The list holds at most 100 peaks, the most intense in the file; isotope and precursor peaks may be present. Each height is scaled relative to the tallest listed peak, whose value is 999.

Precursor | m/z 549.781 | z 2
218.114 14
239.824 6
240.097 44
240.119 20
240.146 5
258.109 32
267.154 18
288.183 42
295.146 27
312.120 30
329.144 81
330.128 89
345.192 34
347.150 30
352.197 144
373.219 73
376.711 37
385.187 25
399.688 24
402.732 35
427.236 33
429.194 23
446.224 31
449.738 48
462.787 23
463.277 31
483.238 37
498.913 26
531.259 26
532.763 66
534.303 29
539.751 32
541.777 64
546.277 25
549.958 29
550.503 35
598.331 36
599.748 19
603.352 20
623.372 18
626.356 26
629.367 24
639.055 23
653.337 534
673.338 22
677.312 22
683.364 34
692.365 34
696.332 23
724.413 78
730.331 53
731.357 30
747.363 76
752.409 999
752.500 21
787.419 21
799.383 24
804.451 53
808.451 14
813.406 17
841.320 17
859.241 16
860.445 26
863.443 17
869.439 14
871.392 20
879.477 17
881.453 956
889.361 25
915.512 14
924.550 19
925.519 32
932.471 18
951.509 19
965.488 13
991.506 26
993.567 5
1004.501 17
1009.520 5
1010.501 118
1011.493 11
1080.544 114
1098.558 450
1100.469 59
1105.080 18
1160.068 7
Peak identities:
218.114,y2 +QA
347.150,y3 +E
446.224,y4 +V
747.363,y7 +PGF
860.445,y8 +L
352.197,b3 +THL
653.337,b6 +PGF
752.409,b7 +V
376.711,b7(2+)
881.453,b8 +E
1009.520,b9 +Q
329.144,y3-18
330.128,y3-17
429.194,y4-17
730.331,y7-17
863.443,b8-18
991.506,b9-18
724.413,a7
1098.558,precursor
240.097,internal EQ-18
258.109,internal EQ
Likeliest peptide: THLPGFVEQA (high, 98%)
PTMs: none | Chemical formula: C50H75N13O15 | Bond coverage: 6 of 9 | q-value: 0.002 | Protein match: Peroxiredoxin-5, mitochondrial (Prdx5, P99029) | Location: 99-108 | Protein's organism: Mus musculus | Precursor neutral mass: 1097.547 Da | Order taken from the database: T1-H2, P4-F6

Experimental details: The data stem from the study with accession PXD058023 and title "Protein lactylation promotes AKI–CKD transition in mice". The analysed material came from Mus musculus. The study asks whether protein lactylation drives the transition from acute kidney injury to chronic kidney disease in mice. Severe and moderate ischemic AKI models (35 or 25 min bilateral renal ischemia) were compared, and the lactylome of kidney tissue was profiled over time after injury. Sample details: material: kidney. The digest was prepared with trypsin. Data acquired on timsTOF Pro. Peaks come from MaxQuant's processed lists, in which most multiply charged fragments are given as 1+.